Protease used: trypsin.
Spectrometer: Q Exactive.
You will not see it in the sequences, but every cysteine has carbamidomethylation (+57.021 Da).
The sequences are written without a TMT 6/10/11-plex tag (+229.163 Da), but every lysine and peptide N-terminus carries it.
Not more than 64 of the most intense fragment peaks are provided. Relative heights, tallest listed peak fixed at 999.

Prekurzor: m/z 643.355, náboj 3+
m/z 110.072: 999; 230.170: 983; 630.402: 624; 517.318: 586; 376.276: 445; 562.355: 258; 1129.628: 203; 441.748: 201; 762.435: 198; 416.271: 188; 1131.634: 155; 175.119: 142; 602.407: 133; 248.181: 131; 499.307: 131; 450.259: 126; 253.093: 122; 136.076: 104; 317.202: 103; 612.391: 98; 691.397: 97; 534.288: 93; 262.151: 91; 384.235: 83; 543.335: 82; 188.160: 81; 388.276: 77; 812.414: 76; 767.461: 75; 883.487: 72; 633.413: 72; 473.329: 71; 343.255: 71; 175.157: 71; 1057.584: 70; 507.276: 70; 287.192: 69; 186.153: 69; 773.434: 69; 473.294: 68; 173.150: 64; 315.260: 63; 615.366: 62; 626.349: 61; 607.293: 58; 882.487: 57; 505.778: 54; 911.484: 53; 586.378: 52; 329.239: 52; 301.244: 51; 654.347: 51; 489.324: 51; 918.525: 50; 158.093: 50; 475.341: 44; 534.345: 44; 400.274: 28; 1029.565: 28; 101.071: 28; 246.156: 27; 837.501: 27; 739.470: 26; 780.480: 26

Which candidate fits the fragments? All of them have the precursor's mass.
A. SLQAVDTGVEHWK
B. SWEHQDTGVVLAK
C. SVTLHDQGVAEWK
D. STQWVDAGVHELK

C: SVTLHDQGVAEWK. The b and y ions that match come to 3 for A, 2 for B, 15 for C and 2 for D.

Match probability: 0.99
Fragment matches: imm Q at 101.071, imm H at 110.072, tag ion at 230.170, internal HD at 253.093, b1 at 317.202, y1 at 376.276, b5(2+) at 384.235, a2 at 388.276, b2 at 416.271, b6(2+) at 441.748, a3 at 489.324, b3-H2O at 499.307, b7(2+) at 505.778, b3 at 517.318, b8(2+) at 534.288, y2 at 562.355, a4 at 602.407, b4-H2O at 612.391, b4 at 630.402, y3 at 691.397, a5 at 739.470, y4 at 762.435, b5 at 767.461, b6 at 882.487, y6 at 918.525, y7-NH3 at 1029.565
Likely also present: GYGFGTVK [z=2] - y2 at 475.341, b3 at 507.276, y4 at 633.413, b4 at 654.347, y5 at 780.480, b6 at 812.414, y6 at 837.501, b7 at 911.484